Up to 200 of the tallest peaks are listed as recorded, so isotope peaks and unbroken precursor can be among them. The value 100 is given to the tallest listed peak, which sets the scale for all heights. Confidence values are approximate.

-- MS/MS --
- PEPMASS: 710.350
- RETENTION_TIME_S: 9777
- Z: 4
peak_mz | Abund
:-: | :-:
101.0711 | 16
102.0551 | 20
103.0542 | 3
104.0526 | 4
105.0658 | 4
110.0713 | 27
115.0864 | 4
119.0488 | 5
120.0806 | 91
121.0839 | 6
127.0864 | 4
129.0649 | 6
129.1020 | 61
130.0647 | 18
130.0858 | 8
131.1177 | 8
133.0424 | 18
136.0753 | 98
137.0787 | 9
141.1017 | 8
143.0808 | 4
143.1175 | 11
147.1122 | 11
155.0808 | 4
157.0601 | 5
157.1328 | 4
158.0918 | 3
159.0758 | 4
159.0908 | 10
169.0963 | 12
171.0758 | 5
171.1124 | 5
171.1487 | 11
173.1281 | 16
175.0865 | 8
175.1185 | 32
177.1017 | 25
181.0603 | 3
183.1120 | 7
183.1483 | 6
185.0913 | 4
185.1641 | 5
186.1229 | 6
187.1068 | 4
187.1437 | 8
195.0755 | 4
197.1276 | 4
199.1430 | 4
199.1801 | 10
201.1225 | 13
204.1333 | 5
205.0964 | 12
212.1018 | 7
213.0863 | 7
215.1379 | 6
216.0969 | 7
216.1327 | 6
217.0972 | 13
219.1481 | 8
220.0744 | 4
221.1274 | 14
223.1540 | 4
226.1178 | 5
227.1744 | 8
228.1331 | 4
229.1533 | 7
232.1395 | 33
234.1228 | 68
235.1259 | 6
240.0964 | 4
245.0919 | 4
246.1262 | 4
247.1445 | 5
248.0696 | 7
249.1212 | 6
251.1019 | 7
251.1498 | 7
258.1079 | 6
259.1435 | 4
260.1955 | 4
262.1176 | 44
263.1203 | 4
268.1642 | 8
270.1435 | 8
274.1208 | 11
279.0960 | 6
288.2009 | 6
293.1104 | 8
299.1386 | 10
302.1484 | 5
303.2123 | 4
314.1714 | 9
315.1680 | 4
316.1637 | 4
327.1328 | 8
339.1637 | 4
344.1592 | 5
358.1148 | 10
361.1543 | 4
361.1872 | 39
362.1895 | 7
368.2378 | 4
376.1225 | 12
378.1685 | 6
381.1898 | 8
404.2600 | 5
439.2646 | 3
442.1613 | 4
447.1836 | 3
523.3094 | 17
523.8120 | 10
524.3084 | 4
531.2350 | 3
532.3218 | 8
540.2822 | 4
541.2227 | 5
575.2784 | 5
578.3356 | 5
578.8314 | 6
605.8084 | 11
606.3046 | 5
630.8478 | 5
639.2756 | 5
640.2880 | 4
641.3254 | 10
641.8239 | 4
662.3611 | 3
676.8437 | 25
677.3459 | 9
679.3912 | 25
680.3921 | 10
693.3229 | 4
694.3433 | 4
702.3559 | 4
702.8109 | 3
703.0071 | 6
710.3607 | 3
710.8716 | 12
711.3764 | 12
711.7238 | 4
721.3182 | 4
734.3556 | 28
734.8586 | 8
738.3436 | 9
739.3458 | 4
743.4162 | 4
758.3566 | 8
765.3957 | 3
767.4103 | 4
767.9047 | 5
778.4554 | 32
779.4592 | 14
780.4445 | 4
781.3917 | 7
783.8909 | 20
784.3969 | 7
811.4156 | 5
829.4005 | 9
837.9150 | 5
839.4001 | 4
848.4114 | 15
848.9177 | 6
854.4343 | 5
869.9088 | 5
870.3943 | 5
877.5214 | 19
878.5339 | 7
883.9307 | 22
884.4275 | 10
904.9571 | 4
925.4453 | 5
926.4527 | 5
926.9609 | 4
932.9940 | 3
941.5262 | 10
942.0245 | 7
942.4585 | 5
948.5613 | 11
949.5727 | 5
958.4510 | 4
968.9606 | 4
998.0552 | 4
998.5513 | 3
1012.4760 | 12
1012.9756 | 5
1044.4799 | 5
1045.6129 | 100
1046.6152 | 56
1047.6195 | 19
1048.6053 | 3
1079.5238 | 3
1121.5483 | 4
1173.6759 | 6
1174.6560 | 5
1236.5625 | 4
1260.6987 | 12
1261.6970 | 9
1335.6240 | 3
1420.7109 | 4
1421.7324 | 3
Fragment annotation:
y1 +R: 175.1185
y2 +K: 303.2123
y3 +T: 404.2600
y4 +Q: 532.3218
y5 +F: 679.3912
y6 +V: 778.4554
y7 +V: 877.5214
y7²⁺: 439.2646
y8 +A: 948.5613
y9 +P: 1045.6129
y9²⁺: 523.3094
y10 +Q: 1173.6759
y11 +S: 1260.6987
y13²⁺ +LC[Carbamidomethyl]: 767.4103
b2 +NF: 262.1176
b3 +V: 361.1872
b5 +VD: 575.2784
b6 +Y: 738.3436
y1-NH3: 158.0918
y5-NH3: 662.3611
y10-H2O²⁺: 578.3356
y10-NH3²⁺: 578.8314
y12-NH3²⁺: 702.3559
b2-NH3: 245.0919
b3-NH3: 344.1592
b6-NH3: 721.3182
a2: 234.1228
int(PA-CO): 141.1017
int(AV-CO): 143.1175
int(PA): 169.0963
int(AV): 171.1124
int(VV-CO): 171.1487
int(SL-CO): 173.1281
int(SL-H2O): 183.1120
int(VV): 199.1430
int(SL): 201.1225
int(SQ): 216.0969
int(FV-CO): 219.1481
int(C[Carbamidomethyl]S-CO): 220.0744
int(QP): 226.1178
int(LC[Carbamidomethyl]-CO): 246.1262
int(FV): 247.1445
int(C[Carbamidomethyl]S): 248.0696
int(DY-CO): 251.1019
int(PAV): 268.1642
int(LC[Carbamidomethyl]): 274.1208
int(DY): 279.0960
int(YE): 293.1104
int(YY-CO): 299.1386
int(VVD): 314.1714
int(YY): 327.1328
int(SLC[Carbamidomethyl]): 361.1543
int(DYY): 442.1613
imm. Q: 101.0711
imm. E: 102.0551
imm. F: 120.0806
imm. C(cam): 133.0424
imm. Y: 136.0753
imm. F iso1: 121.0839
imm. Y iso1: 137.0787
a2 iso1: 235.1259
b2 iso1: 263.1203
b3 iso1: 362.1895
y9²⁺ iso1: 523.8120
y5 iso1: 680.3921
b6 iso1: 739.3458
y6 iso1: 779.4592
y8 iso1: 949.5727
y9 iso1: 1046.6152
y9 iso2: 1047.6195
y11 iso1: 1261.6970
Putative peptide: NFVVDYYETSSLC[Carbamidomethyl]SQPAVVFQTKR [almost certain]
Modified residues: carbamidomethylation on C13; Formula: C127H192N32O40S; Theoretical neutral mass: 2837.3694 Da; Explained intensity: 53%; Cleavages seen: 16 of 23

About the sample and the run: Species: Homo sapiens. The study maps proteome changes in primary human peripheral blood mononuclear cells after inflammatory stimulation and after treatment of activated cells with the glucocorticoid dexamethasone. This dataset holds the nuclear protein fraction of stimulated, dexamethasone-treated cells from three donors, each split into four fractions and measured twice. Digestion enzyme: trypsin. Fragmentation was carried out by HCD.